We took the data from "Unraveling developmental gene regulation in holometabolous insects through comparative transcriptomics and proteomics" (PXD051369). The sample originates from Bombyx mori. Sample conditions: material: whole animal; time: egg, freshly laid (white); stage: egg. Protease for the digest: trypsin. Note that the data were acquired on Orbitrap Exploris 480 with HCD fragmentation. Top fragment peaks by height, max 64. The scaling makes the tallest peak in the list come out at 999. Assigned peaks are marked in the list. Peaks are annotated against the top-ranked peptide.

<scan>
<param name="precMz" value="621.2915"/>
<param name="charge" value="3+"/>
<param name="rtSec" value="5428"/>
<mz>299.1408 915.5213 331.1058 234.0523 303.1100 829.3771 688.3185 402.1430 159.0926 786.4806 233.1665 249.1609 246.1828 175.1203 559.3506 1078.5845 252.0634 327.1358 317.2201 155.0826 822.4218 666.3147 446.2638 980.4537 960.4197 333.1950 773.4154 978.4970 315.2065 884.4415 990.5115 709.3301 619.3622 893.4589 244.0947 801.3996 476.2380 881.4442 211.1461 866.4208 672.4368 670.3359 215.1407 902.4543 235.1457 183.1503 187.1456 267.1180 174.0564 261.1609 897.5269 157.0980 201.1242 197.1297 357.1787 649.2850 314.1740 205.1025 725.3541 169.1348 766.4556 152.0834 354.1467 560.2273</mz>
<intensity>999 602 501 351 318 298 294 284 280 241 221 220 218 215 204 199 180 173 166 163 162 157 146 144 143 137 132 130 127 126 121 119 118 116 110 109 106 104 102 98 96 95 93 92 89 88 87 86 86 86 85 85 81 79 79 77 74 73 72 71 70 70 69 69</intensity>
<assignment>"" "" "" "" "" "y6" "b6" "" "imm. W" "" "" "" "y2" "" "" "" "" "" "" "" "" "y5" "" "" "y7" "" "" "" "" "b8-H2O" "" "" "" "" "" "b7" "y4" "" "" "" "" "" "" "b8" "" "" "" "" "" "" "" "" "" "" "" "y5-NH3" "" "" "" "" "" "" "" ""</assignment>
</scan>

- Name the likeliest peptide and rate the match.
  KITDDDLTMYW[Trp->Kynurenin]DDVK
Confidence: 90%

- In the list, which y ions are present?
  y2, y4, y5, y6 and y7.

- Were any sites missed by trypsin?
  1, after K1.